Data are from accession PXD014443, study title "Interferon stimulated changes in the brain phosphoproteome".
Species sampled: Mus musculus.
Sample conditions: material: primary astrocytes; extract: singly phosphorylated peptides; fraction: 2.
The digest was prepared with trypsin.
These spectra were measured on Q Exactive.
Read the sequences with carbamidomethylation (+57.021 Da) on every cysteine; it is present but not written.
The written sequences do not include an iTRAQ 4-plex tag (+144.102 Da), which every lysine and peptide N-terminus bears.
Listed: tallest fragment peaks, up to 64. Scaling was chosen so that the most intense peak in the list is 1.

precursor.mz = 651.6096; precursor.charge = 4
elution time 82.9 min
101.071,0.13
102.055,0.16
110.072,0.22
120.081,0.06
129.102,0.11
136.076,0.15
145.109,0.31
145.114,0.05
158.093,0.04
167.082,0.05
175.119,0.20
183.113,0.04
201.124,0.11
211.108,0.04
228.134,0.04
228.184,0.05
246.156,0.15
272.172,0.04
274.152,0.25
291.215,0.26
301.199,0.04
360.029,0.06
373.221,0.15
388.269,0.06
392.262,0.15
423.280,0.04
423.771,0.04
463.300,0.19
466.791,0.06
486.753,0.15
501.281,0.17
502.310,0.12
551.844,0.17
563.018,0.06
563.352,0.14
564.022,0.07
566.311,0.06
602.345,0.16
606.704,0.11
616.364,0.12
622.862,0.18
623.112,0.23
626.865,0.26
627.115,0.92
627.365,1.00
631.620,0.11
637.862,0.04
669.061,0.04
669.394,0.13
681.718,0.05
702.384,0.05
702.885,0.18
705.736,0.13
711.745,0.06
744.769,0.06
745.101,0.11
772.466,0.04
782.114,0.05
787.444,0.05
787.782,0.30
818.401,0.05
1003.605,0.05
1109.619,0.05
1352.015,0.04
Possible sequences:
1. EVQTSELKAEVAS(+79.97)QKATK (confidence 99%)
PTMs: phosphorylation on S13; Calculated monoisotopic mass: 2602.4066 Da; Explained intensity: 55%; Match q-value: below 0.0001; Source protein: Band 4.1-like protein 2 (Epb41l2, O70318); Protein positions: 189-206; Taxon: Mus musculus; Precursor neutral mass: 2602.409 Da
Ion assignments: [(101.071, "Imm-Q"), (102.055, "Imm-E"), (145.109, "whole tag"), (246.156, "a1"), (274.152, "b1"), (291.215, "y1"), (373.221, "b2"), (392.262, "y2"), (423.280, "y5-H2O²⁺"), (423.771, "y5-NH3²⁺"), (463.300, "y3"), (466.791, "y6-H3PO4²⁺"), (501.281, "b3"), (502.310, "y7-H3PO4²⁺"), (551.844, "y8-H3PO4²⁺"), (602.345, "b8²⁺"), (616.364, "y9-H3PO4²⁺"), (627.115, "precursor-H3PO4⁴⁺"), (627.365, "precursor-H3PO4⁴⁺+i"), (637.862, "b9²⁺"), (702.384, "b10²⁺"), (787.444, "b12²⁺"), (818.401, "b6"), (1003.605, "y7-H3PO4")]